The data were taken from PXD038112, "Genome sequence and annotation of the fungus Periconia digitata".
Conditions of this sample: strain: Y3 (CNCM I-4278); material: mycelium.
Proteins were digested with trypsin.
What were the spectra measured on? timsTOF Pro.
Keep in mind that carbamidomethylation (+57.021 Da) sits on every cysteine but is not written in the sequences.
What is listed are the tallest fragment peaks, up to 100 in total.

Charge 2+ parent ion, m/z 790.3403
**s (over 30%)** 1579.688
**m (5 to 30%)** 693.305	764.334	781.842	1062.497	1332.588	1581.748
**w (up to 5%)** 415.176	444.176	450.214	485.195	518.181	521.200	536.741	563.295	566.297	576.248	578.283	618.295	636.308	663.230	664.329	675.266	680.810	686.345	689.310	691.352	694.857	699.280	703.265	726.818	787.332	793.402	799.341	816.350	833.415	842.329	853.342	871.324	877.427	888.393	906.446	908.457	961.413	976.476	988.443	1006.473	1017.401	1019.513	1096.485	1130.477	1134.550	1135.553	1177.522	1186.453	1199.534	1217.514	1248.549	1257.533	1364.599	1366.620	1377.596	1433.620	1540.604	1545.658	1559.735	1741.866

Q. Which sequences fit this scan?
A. MAEADGQLADQSTDK
Match confidence: confident, 99%

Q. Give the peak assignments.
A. 450.21 = y4, 578.28 = y5, 693.31 = y6, 764.33 = y7, 877.43 = y8, 1062.50 = y10, 1177.52 = y11, 1248.55 = y12, 1377.60 = y13, 689.31 = y13++, 518.18 = b5, 703.27 = b7, 816.35 = b8, 1130.48 = b11, 1217.51 = b12, 988.44 = y9-NH3, 680.81 = y13-NH3++, 799.34 = b8-NH3, 781.84 = prec-NH3++, 1579.69 = prec